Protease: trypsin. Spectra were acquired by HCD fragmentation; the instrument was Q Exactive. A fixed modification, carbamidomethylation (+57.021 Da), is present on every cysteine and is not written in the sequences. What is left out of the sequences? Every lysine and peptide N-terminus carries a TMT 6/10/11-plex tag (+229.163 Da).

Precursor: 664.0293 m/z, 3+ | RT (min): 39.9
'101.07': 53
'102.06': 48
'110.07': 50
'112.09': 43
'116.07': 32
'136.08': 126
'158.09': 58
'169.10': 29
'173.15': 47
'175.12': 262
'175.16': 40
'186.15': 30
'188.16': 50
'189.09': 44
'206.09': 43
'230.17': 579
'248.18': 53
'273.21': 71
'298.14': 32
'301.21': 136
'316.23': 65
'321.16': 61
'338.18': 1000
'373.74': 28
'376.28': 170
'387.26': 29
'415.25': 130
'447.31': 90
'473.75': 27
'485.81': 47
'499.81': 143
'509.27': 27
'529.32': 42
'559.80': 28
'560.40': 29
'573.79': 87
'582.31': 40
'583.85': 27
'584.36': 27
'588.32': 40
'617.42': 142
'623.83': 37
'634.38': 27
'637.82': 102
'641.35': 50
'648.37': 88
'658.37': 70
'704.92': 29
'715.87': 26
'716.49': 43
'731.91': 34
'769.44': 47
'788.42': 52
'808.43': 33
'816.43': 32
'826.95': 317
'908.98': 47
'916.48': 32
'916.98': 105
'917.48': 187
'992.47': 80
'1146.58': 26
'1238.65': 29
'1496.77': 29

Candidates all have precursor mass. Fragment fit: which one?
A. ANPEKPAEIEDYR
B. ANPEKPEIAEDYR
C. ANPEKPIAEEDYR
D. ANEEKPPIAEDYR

A

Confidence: 99%
Fragment matches: 175.12 is y1 | 338.18 is y2 | 992.47 is y8 | 788.42 is y11^2+ | 301.21 is b1 | 415.25 is b2 | 641.35 is b4 | 499.81 is b5^2+ | 583.85 is b7^2+ | 648.37 is b8^2+ | 704.92 is b9^2+ | 769.44 is b10^2+ | 826.95 is b11^2+ | 158.09 is y1-17 | 321.16 is y2-17 | 273.21 is a1 | 387.26 is a2 | 169.10 is int PA | 298.14 is int PAE | 102.06 is imm(E) | 112.09 is imm(R-17) | 136.08 is imm(Y) | 230.17 is whole tag | 584.36 is b7^2+ isotope